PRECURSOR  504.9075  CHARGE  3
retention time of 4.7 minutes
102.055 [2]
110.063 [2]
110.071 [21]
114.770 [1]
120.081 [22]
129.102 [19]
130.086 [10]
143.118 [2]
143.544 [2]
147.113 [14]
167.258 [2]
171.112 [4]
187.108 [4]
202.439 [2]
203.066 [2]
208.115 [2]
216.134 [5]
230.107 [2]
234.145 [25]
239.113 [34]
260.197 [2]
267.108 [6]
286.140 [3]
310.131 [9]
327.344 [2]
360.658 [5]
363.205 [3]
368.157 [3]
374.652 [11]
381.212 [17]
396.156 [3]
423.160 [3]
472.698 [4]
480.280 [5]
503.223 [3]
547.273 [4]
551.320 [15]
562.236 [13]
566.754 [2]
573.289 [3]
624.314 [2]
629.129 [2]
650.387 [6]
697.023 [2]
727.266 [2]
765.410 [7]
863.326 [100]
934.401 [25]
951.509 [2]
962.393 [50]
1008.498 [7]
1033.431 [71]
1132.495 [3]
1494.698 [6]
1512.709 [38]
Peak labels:
mz,ion
147.11,y1 +K
234.15,y2 +S
381.21,y3 +F
480.28,y4 +V
551.32,y5 +A
650.39,y6 +V
765.41,y7 +D
1008.50,y10 +GGE
267.11,b2 +HE
368.16,b3 +T
562.24,b5 +HG
310.13,b6(2+) +G
374.65,b7(2+) +E
863.33,b8 +D
962.39,b9 +V
1033.43,b10 +A
1132.50,b11 +V
566.75,b11(2+)
129.10,y1-18
130.09,y1-17
216.13,y2-18
363.21,y3-18
423.16,b8-18(2+)
472.70,b9-18(2+)
239.11,a2
934.40,a9
1512.71,p
143.12,internal VA-28
171.11,internal VA
286.14,internal DVA
102.06,Imm-E
110.07,Imm-H
120.08,Imm-F
Hits:
1. HETHGGEDVAVFSK	firm
Modified residues: none | Molecular formula: C65H97N19O23 | Error: +0.1 ppm | Backbone bonds with an ion: 12 of 13 | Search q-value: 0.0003 | Observed mass: 1511.701 Da | Residues whose order the peaks leave open: H1-E2

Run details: enzyme=trypsin. Data acquired on Orbitrap Fusion Lumos.